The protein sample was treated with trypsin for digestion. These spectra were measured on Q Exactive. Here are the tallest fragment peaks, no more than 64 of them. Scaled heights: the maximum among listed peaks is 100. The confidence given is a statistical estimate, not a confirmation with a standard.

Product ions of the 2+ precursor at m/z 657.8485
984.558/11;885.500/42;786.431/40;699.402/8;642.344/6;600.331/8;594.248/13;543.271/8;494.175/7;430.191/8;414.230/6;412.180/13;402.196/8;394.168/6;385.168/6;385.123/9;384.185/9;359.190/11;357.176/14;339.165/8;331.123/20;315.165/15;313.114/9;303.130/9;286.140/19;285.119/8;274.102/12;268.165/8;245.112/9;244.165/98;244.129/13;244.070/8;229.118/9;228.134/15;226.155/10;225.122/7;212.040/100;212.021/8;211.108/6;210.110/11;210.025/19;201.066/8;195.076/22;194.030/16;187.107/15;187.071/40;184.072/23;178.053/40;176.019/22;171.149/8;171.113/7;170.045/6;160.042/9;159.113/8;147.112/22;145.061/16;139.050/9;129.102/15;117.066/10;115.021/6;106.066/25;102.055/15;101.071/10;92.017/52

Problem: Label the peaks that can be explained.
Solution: y1 +K at 147.112, y2 +P at 244.165, y3 +D at 359.190, y5 +QI at 600.331, y6 +V at 699.402, y7 +S at 786.431, y8 +V at 885.500, b2 +GS at 145.061, b4 +GE at 331.123, b5 +V at 430.191, y1-H2O at 129.102, y2-H2O at 226.155, b3-H2O at 184.072, b4-H2O at 313.114, b5-H2O at 412.180, a2 at 117.066, a4 at 303.130, a5 at 402.196, int(SGE) at 274.102, int(GEV) at 286.140, int(SVQ) at 315.165, int(QID) at 357.176, int(VSVQ) at 414.230, imm Q at 101.071, imm E at 102.055

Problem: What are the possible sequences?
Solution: GSGEVVSVQIDPK
Probability: 99%

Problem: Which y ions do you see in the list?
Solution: y1, y2, y3, y5, y6, y7 and y8.